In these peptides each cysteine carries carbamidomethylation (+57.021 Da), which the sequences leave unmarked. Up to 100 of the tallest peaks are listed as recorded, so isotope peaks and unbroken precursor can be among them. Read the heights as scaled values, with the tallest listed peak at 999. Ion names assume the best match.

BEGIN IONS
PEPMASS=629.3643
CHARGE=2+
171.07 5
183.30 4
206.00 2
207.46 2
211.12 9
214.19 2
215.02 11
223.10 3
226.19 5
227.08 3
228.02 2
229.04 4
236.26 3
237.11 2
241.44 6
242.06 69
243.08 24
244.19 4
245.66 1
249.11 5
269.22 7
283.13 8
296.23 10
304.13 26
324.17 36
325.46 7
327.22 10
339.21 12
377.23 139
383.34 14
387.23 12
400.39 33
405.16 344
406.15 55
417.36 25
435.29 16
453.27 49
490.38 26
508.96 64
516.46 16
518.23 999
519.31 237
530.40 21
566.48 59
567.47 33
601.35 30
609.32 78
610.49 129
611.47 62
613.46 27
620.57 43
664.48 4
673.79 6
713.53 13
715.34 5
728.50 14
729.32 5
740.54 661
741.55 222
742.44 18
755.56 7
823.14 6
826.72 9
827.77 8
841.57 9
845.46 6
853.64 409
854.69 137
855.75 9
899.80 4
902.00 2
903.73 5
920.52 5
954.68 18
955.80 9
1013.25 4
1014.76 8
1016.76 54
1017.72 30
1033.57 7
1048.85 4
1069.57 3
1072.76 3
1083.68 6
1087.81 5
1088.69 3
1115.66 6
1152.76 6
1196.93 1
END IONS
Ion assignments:
y(2) +ER: 304.13
y(3) +L: 417.36
y(4) +L: 530.40
y(6) +IP: 740.54
y(7) +L: 853.64
y(8)(2+) +Y: 508.96
b(3) +[Delta:H(2)C(2)]-SGA: 242.06
b(4) +Y: 405.16
b(5) +L: 518.23
y(5)-18: 609.32
y(5)-17: 610.49
b(6)-18: 613.46
a(4): 377.23
p-18(2+): 620.57
b(4) iso1: 406.15
b(5) iso1: 519.31
y(5)-17 iso1: 611.47
y(6) iso1: 741.55
y(7) iso1: 854.69
What it could be:
  [Delta:H(2)C(2)]-SGAYLIPLLER, probability 90%
Mods: an acetaldehyde adduct on the N-terminus
Precursor mass error: +0.9 ppm
Bond coverage: 6 of 10
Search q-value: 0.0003
Order not fixed by the main ion series: S1-A3, I6-P7, E10-R11

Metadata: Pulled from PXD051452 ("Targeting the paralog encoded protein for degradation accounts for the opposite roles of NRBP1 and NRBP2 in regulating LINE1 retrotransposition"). The sample is from Homo sapiens. Experimental condition: strain: MCF-7; material: cells; extract: immunoprecipitate, in-gel trypsin digest. Cleaved with trypsin. Fragments were measured at unit resolution, so match them within 0.5 m/z.